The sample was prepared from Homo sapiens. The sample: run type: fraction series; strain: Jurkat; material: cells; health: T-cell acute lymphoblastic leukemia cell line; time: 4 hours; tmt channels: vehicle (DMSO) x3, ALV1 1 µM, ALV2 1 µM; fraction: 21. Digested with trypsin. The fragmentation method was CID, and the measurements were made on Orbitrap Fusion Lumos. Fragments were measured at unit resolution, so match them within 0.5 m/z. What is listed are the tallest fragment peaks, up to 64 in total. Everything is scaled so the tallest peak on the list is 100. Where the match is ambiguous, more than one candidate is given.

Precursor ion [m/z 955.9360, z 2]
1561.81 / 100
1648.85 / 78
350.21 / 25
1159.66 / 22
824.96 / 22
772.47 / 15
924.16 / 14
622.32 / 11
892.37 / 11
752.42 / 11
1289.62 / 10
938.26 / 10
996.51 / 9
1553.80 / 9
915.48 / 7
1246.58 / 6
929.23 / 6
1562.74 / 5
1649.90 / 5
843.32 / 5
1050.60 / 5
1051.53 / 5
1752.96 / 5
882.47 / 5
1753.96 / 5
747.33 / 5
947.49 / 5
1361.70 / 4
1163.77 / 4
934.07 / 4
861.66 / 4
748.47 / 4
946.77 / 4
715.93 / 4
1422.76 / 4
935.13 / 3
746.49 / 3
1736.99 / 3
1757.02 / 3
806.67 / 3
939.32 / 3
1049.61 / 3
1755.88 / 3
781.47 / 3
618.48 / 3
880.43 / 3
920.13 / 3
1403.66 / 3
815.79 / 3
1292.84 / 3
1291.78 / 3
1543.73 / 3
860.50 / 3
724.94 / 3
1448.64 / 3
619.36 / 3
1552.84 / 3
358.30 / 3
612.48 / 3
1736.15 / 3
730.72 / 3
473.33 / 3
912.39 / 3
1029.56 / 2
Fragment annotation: 350.21: y3; 752.42: y7; 915.48: y8; 1029.56: y9; 1289.62: y11; 1403.66: y12; 622.32: b3; 882.47: b5; 996.51: b6; 1159.66: b7; 1246.58: b8; 1361.70: b9; 1448.64: b10; 1561.81: b11; 1648.85: b12; 1543.73: b11-H2O; 1562.74: b11 isotope; 1649.90: b12 isotope
Potential peptides:
1) [TMT6plex]-DYNPYNYSDSISPF (secure)
PTMs: a TMT 6/10/11-plex tag on the N-terminus
Formula: C85[13C]4H120N17[15N]O29
Theoretical neutral mass: 1909.8573 Da
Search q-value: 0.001
Source protein: CLIP-associating protein 2 (CLASP2, O75122)
Position in protein: 1018-1031
Species: Homo sapiens
Measured neutral mass: 1909.857 Da
Residues the ladder does not order: D1-Y2, P4-Y5, P13-F14